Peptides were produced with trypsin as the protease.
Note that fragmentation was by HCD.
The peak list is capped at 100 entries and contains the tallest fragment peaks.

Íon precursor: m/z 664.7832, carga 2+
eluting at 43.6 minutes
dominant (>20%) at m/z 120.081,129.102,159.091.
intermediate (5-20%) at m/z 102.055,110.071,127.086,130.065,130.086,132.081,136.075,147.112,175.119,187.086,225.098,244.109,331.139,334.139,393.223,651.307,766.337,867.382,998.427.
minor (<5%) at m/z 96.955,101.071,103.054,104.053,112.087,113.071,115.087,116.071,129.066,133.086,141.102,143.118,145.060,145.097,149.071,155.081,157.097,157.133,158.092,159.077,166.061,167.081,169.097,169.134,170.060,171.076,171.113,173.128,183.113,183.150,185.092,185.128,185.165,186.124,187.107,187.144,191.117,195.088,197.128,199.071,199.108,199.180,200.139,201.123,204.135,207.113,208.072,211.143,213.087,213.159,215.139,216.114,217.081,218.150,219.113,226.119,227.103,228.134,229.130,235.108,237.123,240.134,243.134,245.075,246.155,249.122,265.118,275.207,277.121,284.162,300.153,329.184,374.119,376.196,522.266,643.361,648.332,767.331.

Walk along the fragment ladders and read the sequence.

The neutral mass calculated from the precursor m/z 664.7832 and charge 2+ is 1327.552 Da.

The y series is read from the C-terminus and starts from water plus a proton (19.018):
y1 175.119: +156.101 = R
y2 246.155: +71.036 = A
y3 393.223: +147.068 = F
y4 522.266: +129.043 = E
y5 651.307: +129.041 = E
y6 766.337: +115.030 = D
y7 867.382: +101.045 = T
y8 998.427: +131.045 = M
Mass difference, last y ion to MH+: 330.13 = a gap (residues unknown)

Reading the b ions from the N-terminus, with a proton (1.007) as the start:
b2 145.060: +144.053 = a gap (could be G + S, in either order)
b3 331.139: +186.079 = W

Partial sequence: [gap 144.053]WMTDEEFAR.

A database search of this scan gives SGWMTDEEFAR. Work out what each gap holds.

144.053 = SG (calculated 144.053)
Its calculated mass is 1327.550 Da, and the precursor gives 1327.552.

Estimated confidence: 0.99
Identified fragments: y1 at 175.119; y2 at 246.155; y3 at 393.223; y4 at 522.266; y5 at 651.307; y6 at 766.337; y7 at 867.382; y8 at 998.427; b2 at 145.060; b3 at 331.139; y1-NH3 at 158.092; y2-NH3 at 229.130; y3-NH3 at 376.196; internal-FA-CO at 191.117; internal-TD-H2O at 199.071; internal-GW-CO at 216.114; internal-TD at 217.081; internal-FA at 219.113; internal-GW at 244.109; internal-DE at 245.075; internal-DEE at 374.119; imm(E) at 102.055; imm(M) at 104.053; imm(R-NH3) at 112.087; imm(F) at 120.081; imm(W) at 159.091